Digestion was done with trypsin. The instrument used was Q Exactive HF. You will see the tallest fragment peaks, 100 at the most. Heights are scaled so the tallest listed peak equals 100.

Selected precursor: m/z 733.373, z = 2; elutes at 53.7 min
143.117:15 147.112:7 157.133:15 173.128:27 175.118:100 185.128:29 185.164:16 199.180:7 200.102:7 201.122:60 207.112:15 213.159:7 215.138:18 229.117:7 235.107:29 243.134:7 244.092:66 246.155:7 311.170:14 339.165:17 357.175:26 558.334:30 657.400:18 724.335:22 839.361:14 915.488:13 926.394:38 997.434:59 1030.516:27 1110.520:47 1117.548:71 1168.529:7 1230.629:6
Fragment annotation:
175.118 → y1
246.155 → y2
558.334 → y5
657.400 → y6
915.488 → y8
1030.516 → y9
1117.548 → y10
1230.629 → y11
235.107 → b2
207.112 → a2
Plausible peptides:
1. FSLSDEEVAQLAR at M+1	0.99
Mods: none | Chemical formula: C63H101N17O23 | Monoisotopic mass: 1463.7256 Da | Precursor neutral mass: 1464.731 Da (M+1 peak) | Order not shown by the fragments: F1-S2, A9-L11